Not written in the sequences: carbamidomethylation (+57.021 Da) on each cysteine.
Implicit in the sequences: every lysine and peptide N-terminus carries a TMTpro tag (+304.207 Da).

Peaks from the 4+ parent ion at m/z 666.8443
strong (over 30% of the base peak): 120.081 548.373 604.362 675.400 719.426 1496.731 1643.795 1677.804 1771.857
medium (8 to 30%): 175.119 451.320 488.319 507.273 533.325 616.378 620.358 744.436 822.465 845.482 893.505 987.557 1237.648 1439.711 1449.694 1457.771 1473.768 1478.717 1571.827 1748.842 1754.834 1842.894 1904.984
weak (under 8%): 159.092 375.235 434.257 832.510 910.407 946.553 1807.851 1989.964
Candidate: EVAAFAQFGSDLDAATQQLLSR with a sodium ion in place of a proton (+21.982 Da) (unlocalised) (0.90)
Observed mass: 2663.348 Da
Annotated peaks: 175.119 = y1; 375.235 = y3; 488.319 = y4; 616.378 = y5; 744.436 = y6; 845.482 = y7; 987.557 = y9; 1439.711 = y13; 1496.731 = y14; 1643.795 = y15; 1771.857 = y16; 1842.894 = y17; 1989.964 = y18; 434.257 = b1; 533.325 = b2; 604.362 = b3; 675.400 = b4; 822.465 = b5; 893.505 = b6; 1449.694 = b11; 1677.804 = b13; 1748.842 = b14; 1478.717 = y14-H2O; 1754.834 = y16-NH3; 120.081 = immonium F

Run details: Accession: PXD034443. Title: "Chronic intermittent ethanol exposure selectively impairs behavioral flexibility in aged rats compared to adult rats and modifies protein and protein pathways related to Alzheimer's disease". The biological source of the sample is Rattus norvegicus. Conditions of this sample: material: hippocampus; time: aged (70 weeks old at start); tmt mix: ethanol gavage and water gavage rats; fraction: 5. Proteins were proteolysed with trypsin. Instrument: Q Exactive HF.